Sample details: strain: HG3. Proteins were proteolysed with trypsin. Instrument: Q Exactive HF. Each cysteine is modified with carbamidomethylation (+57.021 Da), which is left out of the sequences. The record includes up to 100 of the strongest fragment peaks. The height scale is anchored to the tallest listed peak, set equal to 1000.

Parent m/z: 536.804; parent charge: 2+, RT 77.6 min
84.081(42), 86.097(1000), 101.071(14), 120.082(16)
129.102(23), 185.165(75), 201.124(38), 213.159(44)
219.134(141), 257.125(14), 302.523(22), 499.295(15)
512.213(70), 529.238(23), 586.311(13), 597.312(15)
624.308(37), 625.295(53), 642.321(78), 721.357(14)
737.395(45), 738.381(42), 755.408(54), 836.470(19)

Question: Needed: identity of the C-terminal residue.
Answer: S, serine.

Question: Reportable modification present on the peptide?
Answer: None.

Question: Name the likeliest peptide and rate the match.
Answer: QQTNGLLVLS, 0.99

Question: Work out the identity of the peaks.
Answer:
219.13: y2 +LS
257.13: b2 +QQ
529.24: b5 +TNG
642.32: b6 +L
755.41: b7 +L
201.12: y2-H2O
512.21: b5-NH3
624.31: b6-H2O
625.30: b6-NH3
737.40: b7-H2O
738.38: b7-NH3
836.47: b8-H2O
101.07: a1
185.17: internal LV-CO
213.16: internal LV
86.10: immonium L/I

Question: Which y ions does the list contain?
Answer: y2.

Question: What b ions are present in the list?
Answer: b2, b5, b6 and b7.

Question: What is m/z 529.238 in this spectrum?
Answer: The ion observed at m/z 529.238 is b5. It represents the first 5 residues (QQTNG), charge 1+.